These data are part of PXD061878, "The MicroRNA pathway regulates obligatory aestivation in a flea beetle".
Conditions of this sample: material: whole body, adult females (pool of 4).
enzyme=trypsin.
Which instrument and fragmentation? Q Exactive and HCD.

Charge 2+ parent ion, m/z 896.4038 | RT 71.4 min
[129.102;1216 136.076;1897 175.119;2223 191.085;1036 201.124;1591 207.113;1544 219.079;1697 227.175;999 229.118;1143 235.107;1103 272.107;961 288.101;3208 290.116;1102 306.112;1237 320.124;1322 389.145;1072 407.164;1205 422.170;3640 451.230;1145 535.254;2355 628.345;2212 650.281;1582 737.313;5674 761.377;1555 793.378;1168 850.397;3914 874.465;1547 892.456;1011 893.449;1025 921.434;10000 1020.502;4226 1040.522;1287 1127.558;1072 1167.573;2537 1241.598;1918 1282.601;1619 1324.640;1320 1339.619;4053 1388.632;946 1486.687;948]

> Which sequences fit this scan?
MSSFGDFVALSDIC(cam)DK (99%)

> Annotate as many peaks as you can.
y1-18 at 129.102 | a2 at 191.085 | LS internal at 201.124 | SF-28 internal at 207.113 | b2 at 219.079 | DI internal at 229.118 | SF internal at 235.107 | b3-18 at 288.101 | b3 at 306.112 | FGD internal at 320.124 | y3 at 422.170 | y4 at 535.254 | y5 at 650.281 | y6 at 737.313 | y7 at 850.397 | y8 at 921.434 | y9 at 1020.502 | y10 at 1167.573 | y11 at 1282.601 | y12 at 1339.619 | y13 at 1486.687

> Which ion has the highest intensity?
The peak at m/z 921.434 comes from y8, that is, the last 8 residues (ALSDICDK), charge 1+.

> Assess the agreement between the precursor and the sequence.
m/z (calc) = 896.4000; error = +4.2 ppm.

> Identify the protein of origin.
Bifunctional purine biosynthesis protein ATIC (PSYICH_LOCUS1701, A0A9P0CFK2), residues 314 to 329.